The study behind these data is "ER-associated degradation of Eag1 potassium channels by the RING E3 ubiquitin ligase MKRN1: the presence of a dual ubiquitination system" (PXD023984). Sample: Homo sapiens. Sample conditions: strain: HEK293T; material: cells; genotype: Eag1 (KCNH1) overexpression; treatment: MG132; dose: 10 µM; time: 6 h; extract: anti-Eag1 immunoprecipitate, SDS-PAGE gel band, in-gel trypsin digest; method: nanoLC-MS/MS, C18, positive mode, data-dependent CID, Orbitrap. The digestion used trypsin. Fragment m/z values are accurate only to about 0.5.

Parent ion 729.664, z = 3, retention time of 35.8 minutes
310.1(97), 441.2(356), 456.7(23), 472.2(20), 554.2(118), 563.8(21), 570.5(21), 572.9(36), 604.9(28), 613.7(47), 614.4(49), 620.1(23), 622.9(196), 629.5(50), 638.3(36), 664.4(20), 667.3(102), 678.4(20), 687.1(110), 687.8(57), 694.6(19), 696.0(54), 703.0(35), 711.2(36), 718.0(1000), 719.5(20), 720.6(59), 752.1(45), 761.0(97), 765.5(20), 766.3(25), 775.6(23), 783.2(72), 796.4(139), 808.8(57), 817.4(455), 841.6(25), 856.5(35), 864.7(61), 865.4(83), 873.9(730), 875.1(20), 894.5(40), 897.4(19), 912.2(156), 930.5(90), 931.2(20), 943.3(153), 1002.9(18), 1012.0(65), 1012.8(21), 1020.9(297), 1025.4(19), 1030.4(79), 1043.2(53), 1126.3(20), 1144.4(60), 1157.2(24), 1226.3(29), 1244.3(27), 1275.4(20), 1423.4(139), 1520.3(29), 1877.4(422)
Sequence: QTFENYEMNSFEILMYK, 0.99
Mods: none
Matched intensity: 68%
Backbone bonds with an ion: 12 of 16
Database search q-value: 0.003
Protein: Voltage-gated delayed rectifier potassium channel KCNH1 (KCNH1, O95259)
Taxon: Homo sapiens
Neutral mass: 2185.970 Da
Order taken from the database: Q1-E4, Y16-K17
Peaks accounted for: y2 at 310.1, y3 at 441.2, y7²⁺ at 472.2, y4 at 554.2, y9-H2O²⁺ at 563.8, y9²⁺ at 572.9, b10-H2O²⁺ at 613.7, b5 at 620.1, b10²⁺ at 622.9, y10²⁺ at 638.3, y5 at 667.3, b11-H2O²⁺ at 687.1, y11²⁺ at 703.0, b12²⁺ at 761.0, b6-NH3 at 766.3, b6 at 783.2, y6 at 796.4, b13²⁺ at 817.4, y13²⁺ at 841.6, b14-H2O²⁺ at 864.7, b14²⁺ at 873.9, b7 at 912.2, b15-H2O²⁺ at 930.5, y7 at 943.3, b16-H2O²⁺ at 1012.0, b16²⁺ or y16-H2O²⁺ at 1020.9, y8 at 1030.4, b8 at 1043.2, y9 at 1144.4, b9 at 1157.2, b10-H2O at 1226.3, b10 at 1244.3, y10 at 1275.4, b12 at 1520.3, b15 at 1877.4